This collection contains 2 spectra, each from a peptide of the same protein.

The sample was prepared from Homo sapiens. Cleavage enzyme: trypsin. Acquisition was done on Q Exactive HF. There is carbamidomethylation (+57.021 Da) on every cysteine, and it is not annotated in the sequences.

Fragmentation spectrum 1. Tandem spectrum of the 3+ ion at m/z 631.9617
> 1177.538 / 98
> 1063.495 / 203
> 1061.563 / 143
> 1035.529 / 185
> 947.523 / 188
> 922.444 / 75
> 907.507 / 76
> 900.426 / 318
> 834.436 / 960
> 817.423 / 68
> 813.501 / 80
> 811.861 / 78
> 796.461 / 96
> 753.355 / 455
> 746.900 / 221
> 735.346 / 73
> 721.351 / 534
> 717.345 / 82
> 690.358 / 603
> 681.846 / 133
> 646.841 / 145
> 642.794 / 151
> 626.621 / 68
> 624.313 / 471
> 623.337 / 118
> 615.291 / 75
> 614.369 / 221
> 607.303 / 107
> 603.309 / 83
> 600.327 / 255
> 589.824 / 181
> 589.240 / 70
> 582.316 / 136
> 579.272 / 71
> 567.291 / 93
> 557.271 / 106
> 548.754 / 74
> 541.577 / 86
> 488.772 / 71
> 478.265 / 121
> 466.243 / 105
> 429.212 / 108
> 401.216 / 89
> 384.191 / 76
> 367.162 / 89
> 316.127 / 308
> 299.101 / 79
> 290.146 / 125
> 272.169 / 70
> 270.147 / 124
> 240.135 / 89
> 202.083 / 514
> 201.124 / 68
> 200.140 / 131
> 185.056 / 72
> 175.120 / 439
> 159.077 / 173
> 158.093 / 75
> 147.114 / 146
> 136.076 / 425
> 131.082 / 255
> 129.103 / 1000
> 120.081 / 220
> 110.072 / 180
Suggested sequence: KEESDKNYFEGTGYAR 99%
Fragment ions: 624.313 y6, 753.355 y7, 175.120 y1, 136.076 immonium Y, 900.426 y8, 120.081 immonium F, 1063.495 y9, 466.243 y4, 1177.538 y10, 567.291 y5, 240.135 b2-H2O, 717.345 b6, 158.093 y1-NH3, 735.346 y7-H2O

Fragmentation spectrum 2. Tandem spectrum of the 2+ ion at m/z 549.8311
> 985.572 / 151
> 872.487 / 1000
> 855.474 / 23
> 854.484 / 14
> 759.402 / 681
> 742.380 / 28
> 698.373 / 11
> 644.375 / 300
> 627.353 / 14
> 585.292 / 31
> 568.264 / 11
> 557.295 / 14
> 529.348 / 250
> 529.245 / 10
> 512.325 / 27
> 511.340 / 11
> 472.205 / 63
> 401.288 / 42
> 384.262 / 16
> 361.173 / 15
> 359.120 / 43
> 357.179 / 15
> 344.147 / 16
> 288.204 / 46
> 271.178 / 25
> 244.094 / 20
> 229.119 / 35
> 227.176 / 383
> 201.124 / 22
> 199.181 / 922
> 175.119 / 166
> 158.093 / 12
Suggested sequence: LLIDDQLLR 99%
Fragment ions: 872.487 y7, 199.181 a2, 759.402 y6, 227.176 b2, 644.375 y5, 529.348 y4, 175.119 y1, 985.572 y8, 472.205 int(IDDQ), 288.204 y2, 359.120 int(DDQ), 401.288 y3, 229.119 int(ID), 742.380 y6-NH3, 512.325 y4-NH3, 271.178 y2-NH3, 201.124 int(ID-CO), 244.094 int(DQ), 344.147 int(IDD), 384.262 y3-NH3, 357.179 int(DQL), 627.353 y5-NH3, 854.484 y7-H2O, 158.093 y1-NH3, 511.340 y4-H2O, 698.373 b6

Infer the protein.
Laminin subunit alpha-3 (LAMA3, Q16787).